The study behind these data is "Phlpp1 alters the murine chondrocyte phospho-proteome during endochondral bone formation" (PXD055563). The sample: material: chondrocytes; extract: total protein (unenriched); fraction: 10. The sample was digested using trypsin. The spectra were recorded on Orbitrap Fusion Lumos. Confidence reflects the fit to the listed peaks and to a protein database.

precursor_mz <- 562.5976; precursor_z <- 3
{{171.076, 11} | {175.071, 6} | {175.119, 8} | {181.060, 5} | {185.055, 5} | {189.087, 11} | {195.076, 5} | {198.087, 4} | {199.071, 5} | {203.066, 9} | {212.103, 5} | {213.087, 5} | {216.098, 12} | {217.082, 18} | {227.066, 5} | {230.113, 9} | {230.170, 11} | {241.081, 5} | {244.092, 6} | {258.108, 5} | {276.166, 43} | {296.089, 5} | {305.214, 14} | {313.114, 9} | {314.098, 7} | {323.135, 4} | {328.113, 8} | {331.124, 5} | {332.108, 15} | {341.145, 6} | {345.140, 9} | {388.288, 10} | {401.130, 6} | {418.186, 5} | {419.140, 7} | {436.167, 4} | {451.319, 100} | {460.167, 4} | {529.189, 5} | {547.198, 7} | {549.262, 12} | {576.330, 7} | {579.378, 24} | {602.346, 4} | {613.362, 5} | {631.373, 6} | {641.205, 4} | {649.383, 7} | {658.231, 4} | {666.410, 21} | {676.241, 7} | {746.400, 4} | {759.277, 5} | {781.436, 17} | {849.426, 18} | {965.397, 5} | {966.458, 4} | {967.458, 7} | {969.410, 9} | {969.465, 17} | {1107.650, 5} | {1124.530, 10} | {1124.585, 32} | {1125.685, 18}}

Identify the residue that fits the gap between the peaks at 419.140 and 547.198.
The interval measures 128.058 and matches glutamine (Q), residue mass 128.059.

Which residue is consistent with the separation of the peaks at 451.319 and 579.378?
The residue mass of glutamine (Q) is 128.059, which matches the gap of 128.059.

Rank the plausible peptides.
TDDSQETQDSQK(+304.21), probability 0.99

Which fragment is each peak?
451.319 -> y1, 579.378 -> y2, 666.410 -> y3, 781.436 -> y4, 217.082 -> b2, 332.108 -> b3, 419.140 -> b4, 547.198 -> b5, 676.241 -> b6, 649.383 -> y3-NH3, 199.071 -> b2-H2O, 314.098 -> b3-H2O, 401.130 -> b4-H2O, 529.189 -> b5-H2O, 658.231 -> b6-H2O, 759.277 -> b7-H2O, 189.087 -> a2, 313.114 -> int(DSQ-H2O), 331.124 -> int(DSQ), 345.140 -> int(SQE), 460.167 -> int(DSQE), 305.214 -> tag ion

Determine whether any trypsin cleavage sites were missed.
The peptide contains none.

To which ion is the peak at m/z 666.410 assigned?
m/z 666.410 is due to y3, that is, the last 3 residues (SQK), charge 1+.

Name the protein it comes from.
DNA replication licensing factor MCM3 (Mcm3, P25206), residues 729 to 740.